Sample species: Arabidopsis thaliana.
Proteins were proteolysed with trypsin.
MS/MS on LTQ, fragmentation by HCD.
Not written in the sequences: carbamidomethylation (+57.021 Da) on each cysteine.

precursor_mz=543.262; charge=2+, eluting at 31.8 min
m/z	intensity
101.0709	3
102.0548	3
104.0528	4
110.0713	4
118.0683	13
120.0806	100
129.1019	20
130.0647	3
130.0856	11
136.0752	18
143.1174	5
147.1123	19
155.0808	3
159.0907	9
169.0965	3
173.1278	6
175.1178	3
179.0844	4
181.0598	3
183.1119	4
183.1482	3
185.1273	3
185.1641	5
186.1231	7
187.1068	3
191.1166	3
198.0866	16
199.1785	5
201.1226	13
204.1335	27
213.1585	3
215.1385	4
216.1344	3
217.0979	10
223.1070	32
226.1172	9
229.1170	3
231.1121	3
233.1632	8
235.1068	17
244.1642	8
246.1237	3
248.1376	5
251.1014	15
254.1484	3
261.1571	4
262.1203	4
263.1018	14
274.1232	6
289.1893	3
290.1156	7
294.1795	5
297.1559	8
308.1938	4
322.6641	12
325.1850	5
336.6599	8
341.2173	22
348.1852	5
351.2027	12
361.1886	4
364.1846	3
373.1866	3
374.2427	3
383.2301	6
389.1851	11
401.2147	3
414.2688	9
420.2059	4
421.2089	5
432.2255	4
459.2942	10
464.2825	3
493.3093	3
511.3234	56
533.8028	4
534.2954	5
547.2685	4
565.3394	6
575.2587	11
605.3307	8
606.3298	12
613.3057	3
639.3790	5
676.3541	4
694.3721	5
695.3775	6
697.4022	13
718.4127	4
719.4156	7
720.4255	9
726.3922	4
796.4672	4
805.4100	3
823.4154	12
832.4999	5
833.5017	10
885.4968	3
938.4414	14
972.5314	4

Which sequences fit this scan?
1) FDEETLGFK - near certain, 99%

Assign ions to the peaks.
102.0548 (immonium E), 120.0806 (immonium F), 129.1019 (y1-H2O), 130.0856 (y1-NH3), 147.1123 (y1), 235.1068 (a2), 263.1018 (b2), 294.1795 (y2), 351.2027 (y3), 464.2825 (y4), 676.3541 (y6-H2O), 694.3721 (y6), 805.4100 (y7-H2O), 823.4154 (y7), 938.4414 (y8)

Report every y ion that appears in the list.
y1, y2, y3, y4, y6, y7 and y8.

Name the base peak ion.
That peak, m/z 120.0806, is immonium F: the immonium ion of phenylalanine.

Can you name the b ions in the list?
b2.